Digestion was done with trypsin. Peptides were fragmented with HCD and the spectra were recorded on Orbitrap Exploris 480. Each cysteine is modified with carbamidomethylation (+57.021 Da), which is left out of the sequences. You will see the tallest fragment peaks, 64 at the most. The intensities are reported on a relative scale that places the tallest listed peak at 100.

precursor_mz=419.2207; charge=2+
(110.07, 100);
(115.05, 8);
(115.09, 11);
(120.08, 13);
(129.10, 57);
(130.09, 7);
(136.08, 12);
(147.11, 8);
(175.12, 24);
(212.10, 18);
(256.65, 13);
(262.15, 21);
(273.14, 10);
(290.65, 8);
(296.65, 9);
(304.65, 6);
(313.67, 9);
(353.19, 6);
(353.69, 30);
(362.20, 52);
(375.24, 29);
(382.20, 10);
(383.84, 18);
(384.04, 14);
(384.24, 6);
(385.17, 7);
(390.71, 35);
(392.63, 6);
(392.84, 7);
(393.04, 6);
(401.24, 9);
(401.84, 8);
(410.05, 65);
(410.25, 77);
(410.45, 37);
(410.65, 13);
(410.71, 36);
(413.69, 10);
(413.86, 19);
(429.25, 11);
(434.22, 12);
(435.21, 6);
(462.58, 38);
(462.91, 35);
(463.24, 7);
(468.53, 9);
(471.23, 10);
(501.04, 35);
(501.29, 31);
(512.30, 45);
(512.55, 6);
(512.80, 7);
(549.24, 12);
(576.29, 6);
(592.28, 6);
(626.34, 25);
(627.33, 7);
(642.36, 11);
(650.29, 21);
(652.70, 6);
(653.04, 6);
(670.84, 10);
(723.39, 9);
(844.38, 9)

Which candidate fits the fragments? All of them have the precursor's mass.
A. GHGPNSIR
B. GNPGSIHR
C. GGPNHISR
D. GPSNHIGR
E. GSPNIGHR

C

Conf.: very strong
Peak labels:
imm H 110.07
y_6++ 362.20
y_4 512.30
p-NH3++ 410.71
y_7++ 390.71
y_6-NH3++ 353.69
y_3 375.24
y_5 626.34
y_1 175.12
y_2 262.15
b_3 212.10
y_4++ 256.65
y_7-NH3++ 382.20
y_6 723.39
y_5++ 313.67
b_2 115.05
b_6 576.29
y_6-H2O++ 353.19